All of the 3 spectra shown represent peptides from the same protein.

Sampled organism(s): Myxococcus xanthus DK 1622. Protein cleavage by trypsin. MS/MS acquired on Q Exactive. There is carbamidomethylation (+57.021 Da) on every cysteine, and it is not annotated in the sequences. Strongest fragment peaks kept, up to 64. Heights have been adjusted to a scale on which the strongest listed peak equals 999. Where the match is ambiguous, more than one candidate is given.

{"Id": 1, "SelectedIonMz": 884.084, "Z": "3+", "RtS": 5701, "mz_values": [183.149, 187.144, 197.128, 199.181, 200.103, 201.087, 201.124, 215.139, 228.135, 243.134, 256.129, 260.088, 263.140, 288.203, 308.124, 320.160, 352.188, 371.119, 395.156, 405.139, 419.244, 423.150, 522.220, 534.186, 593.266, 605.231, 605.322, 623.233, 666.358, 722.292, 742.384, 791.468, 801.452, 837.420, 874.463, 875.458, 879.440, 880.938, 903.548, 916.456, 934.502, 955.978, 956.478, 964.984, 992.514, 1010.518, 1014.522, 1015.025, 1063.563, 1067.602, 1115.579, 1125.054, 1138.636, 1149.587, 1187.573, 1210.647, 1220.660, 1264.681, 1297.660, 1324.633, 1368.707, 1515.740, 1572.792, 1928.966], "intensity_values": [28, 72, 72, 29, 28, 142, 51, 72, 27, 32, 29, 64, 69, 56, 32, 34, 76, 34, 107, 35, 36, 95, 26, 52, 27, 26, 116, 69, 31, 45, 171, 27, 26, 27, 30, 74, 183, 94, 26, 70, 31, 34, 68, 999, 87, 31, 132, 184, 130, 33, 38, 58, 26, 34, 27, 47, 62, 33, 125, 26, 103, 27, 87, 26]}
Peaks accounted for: 288.20 is y2 +LR, 419.24 is y3 +M, 605.32 is y4 +W, 742.38 is y5 +H, 879.44 is y6 +H, 992.51 is y7 +L, 1063.56 is y8 +A, 1210.65 is y9 +F, 1297.66 is y10 +S, 1368.71 is y11 +A, 1572.79 is y13 +GF, 837.42 is y14++ +T, 880.94 is y15++ +S, 916.46 is y16++ +A, 1928.97 is y17 +P, 964.98 is y17++, 1014.52 is y18++ +V, 201.09 is b2 +AE, 623.23 is b6, 722.29 is b7 +V, 955.98 is y17-H2O++, 956.48 is y17-NH3++, 197.13 is internal VP, 256.13 is internal PAS, 260.09 is internal DSG, 263.14 is internal YV, 308.12 is internal SGY, 320.16 is internal GYV, 423.15 is internal DSGY, 1015.03 is y18++ isotope
Candidates:
#1 AEDSGYVPASTGFASFALHHWMLR (fairly high)

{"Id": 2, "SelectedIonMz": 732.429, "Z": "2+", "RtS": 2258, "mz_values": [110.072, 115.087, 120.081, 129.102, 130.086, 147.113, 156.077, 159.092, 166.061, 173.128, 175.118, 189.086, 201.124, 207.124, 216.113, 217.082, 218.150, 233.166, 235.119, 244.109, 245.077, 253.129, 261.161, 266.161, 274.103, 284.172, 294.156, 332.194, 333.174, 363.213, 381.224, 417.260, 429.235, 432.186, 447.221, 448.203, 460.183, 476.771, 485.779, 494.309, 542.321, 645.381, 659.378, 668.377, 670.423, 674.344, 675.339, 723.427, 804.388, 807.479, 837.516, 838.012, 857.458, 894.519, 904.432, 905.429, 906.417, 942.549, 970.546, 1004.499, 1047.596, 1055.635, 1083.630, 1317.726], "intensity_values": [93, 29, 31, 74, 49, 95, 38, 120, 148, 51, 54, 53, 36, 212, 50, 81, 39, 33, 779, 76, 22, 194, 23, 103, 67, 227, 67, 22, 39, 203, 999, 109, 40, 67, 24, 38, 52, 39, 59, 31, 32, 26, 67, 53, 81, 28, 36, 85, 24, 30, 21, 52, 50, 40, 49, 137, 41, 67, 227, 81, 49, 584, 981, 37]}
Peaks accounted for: 147.11 is y1 +K, 284.17 is y2 +H, 381.22 is y3 +P, 494.31 is y4 +I, 1047.60 is y10, 261.16 is b2 +FL, 417.26 is b3 +R, 857.46 is b8, 429.24 is b8++, 970.55 is b9 +L, 485.78 is b9++, 1083.63 is b10 +I, 542.32 is b10++, 659.38 is b12++ +PH, 129.10 is y1-H2O, 130.09 is y1-NH3, 266.16 is y2-H2O, 363.21 is y3-H2O, 476.77 is b9-H2O++, 233.17 is a2, 942.55 is a9, 1055.64 is a10, 723.43 is precursor-H2O++, 207.12 is internal PH-CO, 235.12 is internal PH, 110.07 is imm H, 120.08 is imm F
Candidates:
#1 FLRPGQGTLIPHK (high)
Further peaks fit a co-eluting peptide: SEGWVTEGAVDNAK [z=2] - 217.08 is b2, 218.15 is y2, 274.10 is b3, 332.19 is y3, 447.22 is y4, 460.18 is b4, 674.34 is y7, 904.43 is y9

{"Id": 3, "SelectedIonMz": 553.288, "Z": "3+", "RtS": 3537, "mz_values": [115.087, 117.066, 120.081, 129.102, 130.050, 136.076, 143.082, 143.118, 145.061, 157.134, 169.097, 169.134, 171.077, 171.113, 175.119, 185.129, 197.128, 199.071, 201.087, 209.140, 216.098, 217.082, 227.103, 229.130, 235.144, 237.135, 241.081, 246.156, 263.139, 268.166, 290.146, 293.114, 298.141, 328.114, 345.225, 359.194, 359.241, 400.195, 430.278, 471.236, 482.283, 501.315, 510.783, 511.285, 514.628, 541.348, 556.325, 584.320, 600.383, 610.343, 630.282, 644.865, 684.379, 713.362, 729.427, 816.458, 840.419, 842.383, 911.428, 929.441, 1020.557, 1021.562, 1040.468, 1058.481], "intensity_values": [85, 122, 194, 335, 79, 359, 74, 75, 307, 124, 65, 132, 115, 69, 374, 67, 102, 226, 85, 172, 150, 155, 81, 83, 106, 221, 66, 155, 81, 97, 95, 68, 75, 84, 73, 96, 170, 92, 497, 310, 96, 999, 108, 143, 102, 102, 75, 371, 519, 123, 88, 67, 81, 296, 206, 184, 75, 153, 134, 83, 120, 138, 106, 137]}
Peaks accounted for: 175.12 is y1 +R, 246.16 is y2 +A, 359.24 is y3 +L, 430.28 is y4 +A, 501.32 is y5 +A, 600.38 is y6 +V, 729.43 is y7 +E, 816.46 is y8 +S, 237.14 is b2 +HV, 400.20 is b3 +Y, 471.24 is b4 +A, 584.32 is b5 +L, 713.36 is b6 +E, 929.44 is b8 +ES, 1058.48 is b9 +E, 229.13 is y2-NH3, 911.43 is b8-H2O, 1040.47 is b9-H2O, 209.14 is a2, 556.33 is a5, 115.09 is internal AA-CO, 143.08 is internal AA, 143.12 is internal VA-CO, 157.13 is internal AL-CO, 171.11 is internal VA, 185.13 is internal AL, 199.07 is internal ES-H2O, 217.08 is internal ES, 235.14 is internal VY-CO, 263.14 is internal VY, 136.08 is imm Y
Candidates:
#1 HVYALEESEVAALAR (high)
Further peaks fit a co-eluting peptide: SGAAEYLVKPVAPEALQHAVR [z=4] - 145.06 is b2, 216.10 is b3, 345.23 is y3, 482.28 is y4, 610.34 is y5, 1020.56 is y9

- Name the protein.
  Protein arginine N-methyltransferase domain-containing protein (MXAN_4412, Q1D440).

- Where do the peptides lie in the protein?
  AEDSGYVPASTGFASFALHHWMLR (117-140), HVYALEESEVAALAR (182-196), FLRPGQGTLIPHK (252-264).

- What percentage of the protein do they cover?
  Out of 437 residues, 52; that is 12%.